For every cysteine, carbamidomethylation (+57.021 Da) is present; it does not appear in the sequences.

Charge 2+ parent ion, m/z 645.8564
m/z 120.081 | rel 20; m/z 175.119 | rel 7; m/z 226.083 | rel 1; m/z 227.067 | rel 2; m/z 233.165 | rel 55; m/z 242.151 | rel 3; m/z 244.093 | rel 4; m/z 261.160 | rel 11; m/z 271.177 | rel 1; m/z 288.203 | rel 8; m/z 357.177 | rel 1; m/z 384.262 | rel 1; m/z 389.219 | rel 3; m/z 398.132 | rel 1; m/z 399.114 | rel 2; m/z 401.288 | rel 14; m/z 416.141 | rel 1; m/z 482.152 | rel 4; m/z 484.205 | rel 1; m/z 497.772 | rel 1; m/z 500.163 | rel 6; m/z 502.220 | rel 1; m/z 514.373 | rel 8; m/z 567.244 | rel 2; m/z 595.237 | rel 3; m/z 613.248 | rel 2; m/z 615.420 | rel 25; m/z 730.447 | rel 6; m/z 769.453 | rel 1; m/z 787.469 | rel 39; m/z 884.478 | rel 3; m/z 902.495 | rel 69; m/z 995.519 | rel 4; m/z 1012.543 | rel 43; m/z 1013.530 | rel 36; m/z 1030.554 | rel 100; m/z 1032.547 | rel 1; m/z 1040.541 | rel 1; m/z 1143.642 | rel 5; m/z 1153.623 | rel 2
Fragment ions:
y1 +R 175.12
y2 +L 288.20
y3 +I 401.29
y4 +I 514.37
y5 +T 615.42
y6 +D 730.45
y7 +G 787.47
y8 +D 902.50
y9 +Q 1030.55
y10 +I 1143.64
b2 +FI 261.16
b3 +Q 389.22
y2-NH3 271.18
y3-NH3 384.26
y7-H2O 769.45
y8-H2O 884.48
y9-H2O 1012.54
y9-NH3 1013.53
a2 233.17
internal IQ 242.15
internal QD 244.09
internal IQD 357.18
internal QDGD 416.14
imm(F) 120.08
Peptide: FIQDGDTIILR
Estimated probability: 0.99
PTMs: none | Theoretical neutral mass: 1289.6980 Da | Explained intensity: 93% | Bond coverage: 10 of 10 | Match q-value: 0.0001 | Protein match: Fumarylacetoacetase (LOC113499314, A0A7E5W5P6) | Protein positions: 385-395 | Order not shown by the fragments: none

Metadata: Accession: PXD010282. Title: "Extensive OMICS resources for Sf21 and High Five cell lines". Species in the dataset: Spodoptera frugiperda and Trichoplusia ni. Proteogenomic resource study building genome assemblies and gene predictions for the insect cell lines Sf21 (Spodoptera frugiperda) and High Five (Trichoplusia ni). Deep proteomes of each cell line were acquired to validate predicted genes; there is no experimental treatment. Experimental condition: strain: High Five; material: cells; extract: tryptic peptides, high pH reversed-phase prefractionated; method: MaxQuant Andromeda peak list, HCD FTMS. Enzyme used for proteolysis: trypsin. Fragment peaks have been charge-reduced to 1+ wherever their charge could be determined.